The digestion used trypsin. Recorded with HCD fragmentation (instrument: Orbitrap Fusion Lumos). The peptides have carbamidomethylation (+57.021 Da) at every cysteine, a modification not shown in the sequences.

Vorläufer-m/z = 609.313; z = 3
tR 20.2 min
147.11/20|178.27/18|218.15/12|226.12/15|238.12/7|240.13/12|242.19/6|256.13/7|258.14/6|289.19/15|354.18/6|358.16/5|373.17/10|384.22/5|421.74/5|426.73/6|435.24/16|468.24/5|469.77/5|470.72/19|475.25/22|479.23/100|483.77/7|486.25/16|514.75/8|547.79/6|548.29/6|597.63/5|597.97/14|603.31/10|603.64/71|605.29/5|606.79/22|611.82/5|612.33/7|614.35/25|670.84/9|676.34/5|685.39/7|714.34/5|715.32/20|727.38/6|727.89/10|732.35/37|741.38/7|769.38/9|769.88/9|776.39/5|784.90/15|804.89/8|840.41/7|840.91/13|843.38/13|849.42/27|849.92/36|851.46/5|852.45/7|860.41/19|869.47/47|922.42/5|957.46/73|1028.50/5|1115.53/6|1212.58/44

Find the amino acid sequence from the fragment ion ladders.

Since the precursor at m/z 609.313 has charge 3+, its neutral mass is 1824.917 Da.

y series (read from the C-terminus; start 19.018, water plus a proton):
y1 147.11: +128.09 = K
y2 218.15: +71.04 = A
y3 289.19: +71.04 = A
y 475.25: +186.06 = tentatively W, or A + D, or E + G, order unknown
y 732.35: +257.10 = tentatively A + W, or C(+57.02) + P, or E + Q, order unknown
y 860.41: +128.06 = Q
y 957.46: +97.05 = P
y 1028.50: +71.04 = A
y 1115.53: +87.03 = S
y 1212.58: +97.05 = P
The last y ion falls 613.34 short of MH+, which corresponds to residues not identified by this step

b ions: N-terminus first, starting mass one proton (1.007):
b2 258.14: +257.13 = tentatively A + W, or E + K, or R + T, order unknown
b3 373.17: +115.03 = D
b4 486.25: +113.08 = L/I
b5 614.35: +128.10 = K
b 869.47: +255.12 = residues not identified by this step

These singly charged ions give only part of the sequence: {257.13}DLKPSAPQ{257.10}{186.06}AAK. Each L may be isoleucine.

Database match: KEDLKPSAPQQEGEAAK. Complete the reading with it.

KE weighs 257.138, for the gap of 257.13.
QE weighs 257.101, for the gap of 257.10.
GE weighs 186.064, for the gap of 186.06.
The whole peptide comes to 1824.922 Da, against 1824.917 measured.

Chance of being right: 0.99
Matched peaks: y1 = 147.11; y2 = 218.15; int(PQ) = 226.12; int(PSA-H2O) = 238.12; b2-H2O = 240.13; int(LK) = 242.19; int(PSA) = 256.13; b2 = 258.14; y3 = 289.19; int(PQQ) = 354.18; int(EDL) = 358.16; b3 = 373.17; int(KPSA) = 384.22; b8-NH3^2 = 426.73; b8^2 = 435.24; b4-H2O = 468.24; y9-NH3^2 = 470.72; y5 = 475.25; y9^2 = 479.23; b9^2 = 483.77; b4 = 486.25; y10^2 = 514.75; b10^2 = 547.79; b10^2+i = 548.29; p-H2O^3 = 603.31; p-NH3^3 = 603.64; y12^2 = 606.79; b11^2 = 611.82; b11^2+i = 612.33; b5 = 614.35; y13^2 = 670.84; b12^2 = 676.34; y7-H2O = 714.34; y7-NH3 = 715.32; y14^2 = 727.38; y14^2+i = 727.89; y7 = 732.35; b14^2 = 769.38; b14^2+i = 769.88; y15-NH3^2 = 776.39; y15^2 = 784.90; b15^2 = 804.89; b16^2 = 840.41; y16-NH3^2 = 840.91; y8-NH3 = 843.38; y16^2 = 849.42; y16^2+i = 849.92; b8-H2O = 851.46; b8-NH3 = 852.45; y8 = 860.41; b8 = 869.47; y9 = 957.46; y10 = 1028.50; y11 = 1115.53; y12 = 1212.58